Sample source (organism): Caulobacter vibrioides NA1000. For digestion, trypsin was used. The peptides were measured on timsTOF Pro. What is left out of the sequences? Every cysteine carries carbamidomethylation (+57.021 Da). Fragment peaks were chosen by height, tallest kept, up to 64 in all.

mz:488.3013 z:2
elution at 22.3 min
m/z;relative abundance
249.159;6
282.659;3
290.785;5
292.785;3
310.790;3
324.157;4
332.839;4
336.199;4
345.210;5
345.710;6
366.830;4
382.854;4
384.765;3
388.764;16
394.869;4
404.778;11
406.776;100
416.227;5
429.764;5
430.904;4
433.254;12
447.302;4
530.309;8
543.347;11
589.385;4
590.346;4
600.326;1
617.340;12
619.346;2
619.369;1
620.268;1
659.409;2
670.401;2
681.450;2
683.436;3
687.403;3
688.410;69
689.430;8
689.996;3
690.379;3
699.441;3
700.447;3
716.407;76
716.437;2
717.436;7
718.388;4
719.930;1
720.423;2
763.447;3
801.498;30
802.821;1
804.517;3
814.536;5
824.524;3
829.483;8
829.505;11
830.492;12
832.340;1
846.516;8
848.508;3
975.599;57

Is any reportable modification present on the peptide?
None to report.

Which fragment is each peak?
a2 249.159, y7++ 406.776, b3-NH3 416.227, b3 433.254, b4 530.309, y5 543.347, b5 617.340, y6-H2O 681.450, a6 688.410, y6 699.441, b6 716.407, a7 801.498, b7 829.483, precursor 975.599

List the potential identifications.
YLRPSVIK (0.99)

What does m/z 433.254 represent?
m/z 433.254 represents b3, namely the first 3 residues (YLR), charge 1+.

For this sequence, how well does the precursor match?
The calculated m/z equals 488.3029; accordingly, the error equals -3.3 ppm.

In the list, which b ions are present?
b3, b4, b5, b6 and b7.

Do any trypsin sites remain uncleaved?
Zero missed sites.